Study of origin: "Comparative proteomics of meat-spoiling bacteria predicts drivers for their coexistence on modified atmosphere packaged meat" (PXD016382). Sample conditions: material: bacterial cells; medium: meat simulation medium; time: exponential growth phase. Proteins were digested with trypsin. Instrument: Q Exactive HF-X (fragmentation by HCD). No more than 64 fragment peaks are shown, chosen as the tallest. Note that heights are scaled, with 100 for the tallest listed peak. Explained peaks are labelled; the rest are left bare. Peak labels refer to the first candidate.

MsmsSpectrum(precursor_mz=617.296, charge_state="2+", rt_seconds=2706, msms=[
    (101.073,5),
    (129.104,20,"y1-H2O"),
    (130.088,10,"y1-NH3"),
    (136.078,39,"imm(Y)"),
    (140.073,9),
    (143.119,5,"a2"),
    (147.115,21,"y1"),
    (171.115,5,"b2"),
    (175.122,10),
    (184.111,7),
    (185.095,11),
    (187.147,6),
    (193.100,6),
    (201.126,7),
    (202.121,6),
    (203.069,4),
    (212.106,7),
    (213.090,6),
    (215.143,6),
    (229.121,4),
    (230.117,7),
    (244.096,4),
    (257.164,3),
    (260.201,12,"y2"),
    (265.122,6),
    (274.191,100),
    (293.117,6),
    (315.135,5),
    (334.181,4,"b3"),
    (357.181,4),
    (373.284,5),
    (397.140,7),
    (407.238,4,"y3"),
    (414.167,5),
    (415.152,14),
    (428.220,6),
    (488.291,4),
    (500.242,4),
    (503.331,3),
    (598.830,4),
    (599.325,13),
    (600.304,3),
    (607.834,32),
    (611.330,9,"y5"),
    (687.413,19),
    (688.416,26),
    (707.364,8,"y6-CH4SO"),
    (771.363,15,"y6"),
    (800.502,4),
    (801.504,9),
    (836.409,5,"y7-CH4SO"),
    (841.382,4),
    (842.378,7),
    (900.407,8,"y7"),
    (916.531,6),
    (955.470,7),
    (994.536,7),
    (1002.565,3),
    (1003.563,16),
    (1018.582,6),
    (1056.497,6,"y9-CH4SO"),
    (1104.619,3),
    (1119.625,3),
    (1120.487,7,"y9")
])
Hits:
* LGYEC[Carbamidomethyl]GFM[Oxidation]IK 0.99
Mods: carbamidomethylation on C5 and oxidation on M8
Bond coverage: 8 of 9
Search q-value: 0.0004
Organism: Carnobacterium divergens
Measured neutral mass: 1232.577 Da